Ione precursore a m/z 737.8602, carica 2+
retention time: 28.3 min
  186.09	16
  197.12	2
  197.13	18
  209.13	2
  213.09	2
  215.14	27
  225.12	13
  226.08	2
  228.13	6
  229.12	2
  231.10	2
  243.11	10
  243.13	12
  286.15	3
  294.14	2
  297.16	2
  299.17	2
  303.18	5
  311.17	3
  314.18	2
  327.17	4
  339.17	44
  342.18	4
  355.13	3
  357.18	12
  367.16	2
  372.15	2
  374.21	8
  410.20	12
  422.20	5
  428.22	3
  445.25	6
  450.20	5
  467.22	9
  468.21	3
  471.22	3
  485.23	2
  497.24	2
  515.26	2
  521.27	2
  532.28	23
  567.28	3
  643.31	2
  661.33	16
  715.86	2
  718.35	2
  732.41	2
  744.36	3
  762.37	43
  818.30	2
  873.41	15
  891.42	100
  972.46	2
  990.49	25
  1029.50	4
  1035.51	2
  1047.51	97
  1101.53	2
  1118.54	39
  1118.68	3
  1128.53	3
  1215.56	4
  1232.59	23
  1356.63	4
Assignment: ELNAGVETESAAQR
Assignment confidence: almost certain
Formula: C59H99N19O25 | Calculated monoisotopic mass: 1473.7059 Da | Error: -0.1 ppm | Explained intensity: 88% | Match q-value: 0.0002 | Precursor neutral mass: 1473.706 Da
Annotated peaks: 186.09 -> internal NA | 213.09 -> internal ET-H2O | 215.14 -> a2 | 225.12 -> b2-H2O | 228.13 -> internal LN | 229.12 -> internal VE | 231.10 -> internal ET | 243.11 -> internal NAG | 243.13 -> b2 | 286.15 -> y2-NH3 | 299.17 -> internal LNA | 303.18 -> y2 | 339.17 -> b3-H2O | 342.18 -> internal NAGV | 357.18 -> b3 | 374.21 -> y3 | 410.20 -> b4-H2O | 428.22 -> b4 | 445.25 -> y4 | 467.22 -> b5-H2O | 468.21 -> b5-NH3 | 485.23 -> b5 | 515.26 -> y5-NH3 | 532.28 -> y5 | 567.28 -> b6-NH3 | 643.31 -> y6-H2O | 661.33 -> y6 | 744.36 -> y7-H2O | 762.37 -> y7 | 873.41 -> y8-H2O | 891.42 -> y8 | 990.49 -> y9 | 1029.50 -> y10-H2O | 1047.51 -> y10 | 1118.54 -> y11 | 1215.56 -> y12-NH3 | 1232.59 -> y12

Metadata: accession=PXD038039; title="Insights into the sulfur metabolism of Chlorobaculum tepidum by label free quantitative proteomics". Sample origin: Chlorobaculum tepidum TLS. Recorded for this sample: material: extracellular sulfur globules; time: 40 hours post incubation. The peptides result from digestion with trypsin. Fragmentation type: HCD.